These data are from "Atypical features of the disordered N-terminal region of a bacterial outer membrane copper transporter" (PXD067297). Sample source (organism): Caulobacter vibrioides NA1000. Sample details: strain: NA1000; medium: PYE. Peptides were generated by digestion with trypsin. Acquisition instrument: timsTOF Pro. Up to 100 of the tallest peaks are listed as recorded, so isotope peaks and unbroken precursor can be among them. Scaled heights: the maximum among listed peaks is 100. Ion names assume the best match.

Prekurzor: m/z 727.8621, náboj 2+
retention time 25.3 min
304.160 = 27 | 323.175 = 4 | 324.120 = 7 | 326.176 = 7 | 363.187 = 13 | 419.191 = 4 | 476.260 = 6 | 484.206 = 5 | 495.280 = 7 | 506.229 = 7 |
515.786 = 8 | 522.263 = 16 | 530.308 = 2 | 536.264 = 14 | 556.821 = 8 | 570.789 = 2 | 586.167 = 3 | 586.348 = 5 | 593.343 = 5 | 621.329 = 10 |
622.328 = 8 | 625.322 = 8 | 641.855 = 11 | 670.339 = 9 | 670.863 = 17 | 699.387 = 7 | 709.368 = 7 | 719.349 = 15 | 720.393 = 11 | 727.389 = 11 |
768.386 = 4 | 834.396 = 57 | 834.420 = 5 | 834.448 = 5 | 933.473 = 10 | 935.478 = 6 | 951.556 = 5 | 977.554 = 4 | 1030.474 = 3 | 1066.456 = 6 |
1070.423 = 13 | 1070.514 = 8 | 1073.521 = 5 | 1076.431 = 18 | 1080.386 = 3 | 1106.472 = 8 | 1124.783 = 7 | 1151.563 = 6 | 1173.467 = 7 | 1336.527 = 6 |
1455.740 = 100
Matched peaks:
y2	304.160
y3	419.191
y4	506.229
b5	522.263
b6	621.329
b6+i	622.328
y12^2	670.339
precursor-17^2	719.349
y7	834.396
y8	933.473
y9	1070.514
b11	1151.563
First choice: DGLVHVSQISN(deam)ER (confident)
Mods: deamidation on N11 | Calculated monoisotopic mass: 1453.7161 Da | Precursor error: -4.4 ppm | Intensity explained: 32% | Bonds covered: 7 of 12 | Protein: Polyribonucleotide nucleotidyltransferase (pnp, B8GWZ0) | Protein positions: 648-660 | Protein's organism: Caulobacter vibrioides | Neutral mass: 1453.710 Da